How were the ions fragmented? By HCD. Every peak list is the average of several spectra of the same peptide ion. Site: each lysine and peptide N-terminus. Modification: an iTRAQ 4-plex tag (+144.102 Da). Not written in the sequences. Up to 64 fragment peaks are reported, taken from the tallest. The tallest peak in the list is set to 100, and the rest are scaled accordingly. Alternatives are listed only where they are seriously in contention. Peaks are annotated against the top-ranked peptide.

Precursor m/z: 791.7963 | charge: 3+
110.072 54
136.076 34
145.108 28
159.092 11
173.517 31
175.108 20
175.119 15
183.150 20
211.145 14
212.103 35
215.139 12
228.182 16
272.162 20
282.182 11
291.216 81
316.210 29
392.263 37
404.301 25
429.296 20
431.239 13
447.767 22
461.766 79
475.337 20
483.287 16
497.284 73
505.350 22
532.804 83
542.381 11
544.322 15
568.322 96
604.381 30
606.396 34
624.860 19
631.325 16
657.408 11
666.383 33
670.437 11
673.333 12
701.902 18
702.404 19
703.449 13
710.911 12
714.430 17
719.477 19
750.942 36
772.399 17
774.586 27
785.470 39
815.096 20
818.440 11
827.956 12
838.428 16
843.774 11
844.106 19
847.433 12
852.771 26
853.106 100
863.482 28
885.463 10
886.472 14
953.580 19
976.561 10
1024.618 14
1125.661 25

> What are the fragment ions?
110.072 imm. H, 136.076 imm. Y, 145.108 whole tag, 215.139 IT internal, 291.216 y1, 392.263 y2, 431.239 b4, 461.766 b9(2+), 497.284 b10(2+), 505.350 y3, 532.804 b11(2+), 544.322 b5, 568.322 b12(2+), 606.396 y4, 624.860 b13(2+), 657.408 b6, 666.383 b14-18(2+), 701.902 b15-18(2+), 702.404 b15-18(2+) 13C, 710.911 b15(2+), 714.430 b7, 719.477 y5, 785.470 b8, 827.956 b17(2+), 953.580 y7, 1024.618 y8, 1125.661 y9

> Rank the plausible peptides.
1. ASAGLLGAHAAAITAYALTLTK: very high

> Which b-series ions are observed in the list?
b4, b5, b6, b7, b8, b9, b10, b11, b12, b13, b15 and b17.

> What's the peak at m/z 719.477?
That peak, m/z 719.477, is y5: the last 5 residues (LTLTK), charge 1+.